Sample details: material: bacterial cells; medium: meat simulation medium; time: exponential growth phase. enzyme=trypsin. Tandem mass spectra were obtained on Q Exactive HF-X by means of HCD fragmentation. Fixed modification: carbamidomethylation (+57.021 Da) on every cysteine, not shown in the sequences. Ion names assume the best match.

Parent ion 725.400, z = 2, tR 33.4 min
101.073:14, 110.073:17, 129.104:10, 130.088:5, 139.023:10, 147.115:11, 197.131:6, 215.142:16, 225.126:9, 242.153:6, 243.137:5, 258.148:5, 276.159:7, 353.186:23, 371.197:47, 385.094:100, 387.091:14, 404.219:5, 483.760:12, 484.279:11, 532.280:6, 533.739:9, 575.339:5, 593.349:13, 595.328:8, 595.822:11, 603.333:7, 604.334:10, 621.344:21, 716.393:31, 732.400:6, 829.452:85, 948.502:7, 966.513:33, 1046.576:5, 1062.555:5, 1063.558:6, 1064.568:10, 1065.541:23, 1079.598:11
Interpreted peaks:
m/z 829.452: y7
m/z 371.197: b3
m/z 966.513: y8
m/z 716.393: prec-H2O 2+
m/z 353.186: b3-H2O
m/z 621.344: b5
m/z 110.073: imm(H)
m/z 215.142: a2
m/z 101.073: imm(Q)
m/z 593.349: a5
m/z 483.760: y8 2+
m/z 1079.598: y9
m/z 147.115: y1
m/z 484.279: b4
m/z 595.822: y10-NH3 2+
m/z 604.334: y10 2+
m/z 129.104: y1-H2O
m/z 225.126: b2-H2O
m/z 595.328: y10-H2O 2+
m/z 948.502: y8-H2O
m/z 603.333: b5-H2O
m/z 276.159: y2
m/z 732.400: y6
m/z 532.280: y4
m/z 242.153: int(IQ)
m/z 258.148: y2-H2O
m/z 404.219: y3
m/z 243.137: b2
m/z 130.088: y1-NH3
m/z 1046.576: b9
Putative peptide: EIQIHPTVQQEK
ID confidence: high, 99%
Not ruled out: none
Formula: C63H104N18O21
Bond coverage: 9 of 11
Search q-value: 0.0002
Precursor neutral mass: 1448.785 Da